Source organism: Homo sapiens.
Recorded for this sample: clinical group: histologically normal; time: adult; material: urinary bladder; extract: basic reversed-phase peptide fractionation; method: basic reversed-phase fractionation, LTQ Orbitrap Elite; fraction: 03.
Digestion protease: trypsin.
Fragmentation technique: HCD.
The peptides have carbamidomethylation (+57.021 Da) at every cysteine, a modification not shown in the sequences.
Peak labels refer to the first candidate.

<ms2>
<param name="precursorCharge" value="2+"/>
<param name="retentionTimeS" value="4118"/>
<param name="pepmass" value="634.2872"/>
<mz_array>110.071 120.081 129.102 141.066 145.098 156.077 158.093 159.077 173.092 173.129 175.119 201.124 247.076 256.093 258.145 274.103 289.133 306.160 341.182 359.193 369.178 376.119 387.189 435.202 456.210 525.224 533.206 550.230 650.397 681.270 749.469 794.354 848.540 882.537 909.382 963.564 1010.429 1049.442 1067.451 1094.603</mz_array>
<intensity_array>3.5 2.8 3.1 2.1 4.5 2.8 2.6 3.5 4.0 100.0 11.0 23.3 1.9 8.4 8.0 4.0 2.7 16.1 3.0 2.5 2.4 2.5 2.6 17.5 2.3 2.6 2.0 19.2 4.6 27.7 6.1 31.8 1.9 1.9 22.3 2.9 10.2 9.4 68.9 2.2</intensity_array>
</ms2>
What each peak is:
- internal GT-H2O, 141.066
- y1-NH3, 158.093
- internal GT, 159.077
- a2, 173.129
- y1, 175.119
- b2, 201.124
- internal MN(deam), 247.076
- internal GTD-H2O, 256.093
- b3, 258.145
- internal GTD, 274.103
- y2-NH3, 289.133
- y2, 306.160
- b4-H2O, 341.182
- b4, 359.193
- internal MN(deam)E, 376.119
- internal LGTD, 387.189
- y3, 435.202
- b5-H2O, 456.210
- y9-H2O++, 525.224
- y4-NH3, 533.206
- y4, 550.230
- y5, 681.270
- y6, 794.354
- y7, 909.382
- y8, 1010.429
- y9-H2O, 1049.442
- y9, 1067.451
Suggested sequence: SLGTDLMN(deam)EMR - 0.99
Mods: deamidation on N8 | Calculated mass: 1266.5584 Da | Intensity explained: 91% | Bond coverage: 9 of 10 | From protein: Integrin beta-1 (ITGB1, P05556) | Location: 164-174 | Precursor neutral mass: 1266.560 Da